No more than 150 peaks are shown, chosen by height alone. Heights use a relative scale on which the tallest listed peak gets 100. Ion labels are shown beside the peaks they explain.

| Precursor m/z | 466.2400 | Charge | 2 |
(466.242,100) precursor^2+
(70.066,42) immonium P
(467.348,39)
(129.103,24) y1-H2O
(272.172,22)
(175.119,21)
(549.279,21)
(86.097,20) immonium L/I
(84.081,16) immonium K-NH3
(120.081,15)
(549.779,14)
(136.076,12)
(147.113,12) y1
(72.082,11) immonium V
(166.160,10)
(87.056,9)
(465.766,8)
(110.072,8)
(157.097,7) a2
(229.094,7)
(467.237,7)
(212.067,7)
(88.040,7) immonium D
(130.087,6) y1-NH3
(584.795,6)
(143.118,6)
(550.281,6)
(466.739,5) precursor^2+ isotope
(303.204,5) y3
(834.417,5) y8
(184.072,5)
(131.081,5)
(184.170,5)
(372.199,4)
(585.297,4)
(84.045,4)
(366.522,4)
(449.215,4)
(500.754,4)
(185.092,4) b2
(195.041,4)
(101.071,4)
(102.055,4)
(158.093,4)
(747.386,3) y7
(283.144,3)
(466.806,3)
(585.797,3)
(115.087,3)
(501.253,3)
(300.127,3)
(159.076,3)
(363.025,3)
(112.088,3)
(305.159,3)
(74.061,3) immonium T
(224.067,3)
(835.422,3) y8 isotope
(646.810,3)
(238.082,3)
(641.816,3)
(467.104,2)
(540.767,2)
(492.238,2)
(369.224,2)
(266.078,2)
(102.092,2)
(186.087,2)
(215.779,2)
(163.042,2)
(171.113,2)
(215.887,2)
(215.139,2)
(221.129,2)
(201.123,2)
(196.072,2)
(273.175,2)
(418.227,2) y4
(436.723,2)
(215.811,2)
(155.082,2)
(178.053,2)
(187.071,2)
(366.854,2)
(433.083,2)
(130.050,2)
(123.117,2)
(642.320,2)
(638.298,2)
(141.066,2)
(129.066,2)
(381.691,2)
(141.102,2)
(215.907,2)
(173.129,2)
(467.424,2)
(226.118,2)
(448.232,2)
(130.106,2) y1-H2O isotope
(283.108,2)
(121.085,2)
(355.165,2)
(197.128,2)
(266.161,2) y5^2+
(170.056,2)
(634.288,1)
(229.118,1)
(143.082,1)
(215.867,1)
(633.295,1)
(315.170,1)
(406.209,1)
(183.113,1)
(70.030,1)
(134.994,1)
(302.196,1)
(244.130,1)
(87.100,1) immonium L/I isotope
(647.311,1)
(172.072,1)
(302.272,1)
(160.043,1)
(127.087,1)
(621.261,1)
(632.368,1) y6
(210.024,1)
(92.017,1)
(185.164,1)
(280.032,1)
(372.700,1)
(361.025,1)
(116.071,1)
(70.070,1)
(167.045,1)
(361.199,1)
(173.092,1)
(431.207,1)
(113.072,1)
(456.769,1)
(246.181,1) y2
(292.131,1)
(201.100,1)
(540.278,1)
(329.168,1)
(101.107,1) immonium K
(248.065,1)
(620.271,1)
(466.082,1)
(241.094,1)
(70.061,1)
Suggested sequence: PSDTIDGVK (75%)
Neutral mass: 930.465 Da

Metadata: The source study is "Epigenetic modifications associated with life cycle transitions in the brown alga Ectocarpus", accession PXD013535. Sample: Ectocarpus siliculosus. The sample: strain: Ec32; material: histones from isolated nuclei; extract: acid-extracted histones, SDS-PAGE gel band, protease digest. The digesting enzyme was trypsin. Data were collected with HCD fragmentation on Q Exactive HF-X.